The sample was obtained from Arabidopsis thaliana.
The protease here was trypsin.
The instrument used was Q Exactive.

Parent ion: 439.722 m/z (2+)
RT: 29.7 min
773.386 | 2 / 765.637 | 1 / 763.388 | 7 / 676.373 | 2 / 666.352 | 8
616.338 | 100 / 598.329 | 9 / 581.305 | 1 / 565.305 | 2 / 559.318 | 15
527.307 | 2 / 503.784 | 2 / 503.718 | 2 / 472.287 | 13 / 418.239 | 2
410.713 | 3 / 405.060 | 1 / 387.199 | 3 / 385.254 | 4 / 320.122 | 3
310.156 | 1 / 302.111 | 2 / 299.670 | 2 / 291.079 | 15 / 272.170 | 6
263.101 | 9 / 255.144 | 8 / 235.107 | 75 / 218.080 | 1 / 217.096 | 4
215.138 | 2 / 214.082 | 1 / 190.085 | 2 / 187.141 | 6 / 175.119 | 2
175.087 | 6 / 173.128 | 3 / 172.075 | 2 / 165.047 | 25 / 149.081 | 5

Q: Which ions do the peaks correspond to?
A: 175.12 = y1, 235.11 = a2, 255.14 = y2-NH3, 263.10 = b2, 272.17 = y2, 299.67 = y6-H2O++, 302.11 = b3-H2O, 320.12 = b3, 385.25 = y3, 472.29 = y4, 559.32 = y5, 598.33 = y6-H2O, 616.34 = y6

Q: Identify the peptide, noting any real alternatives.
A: DFGSSLPR
How sure: 0.99

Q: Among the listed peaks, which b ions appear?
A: b2 and b3.

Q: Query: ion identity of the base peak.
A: m/z 616.338 = y6; the last 6 residues (GSSLPR), charge 1+.

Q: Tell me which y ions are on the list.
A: y1, y2, y3, y4, y5 and y6.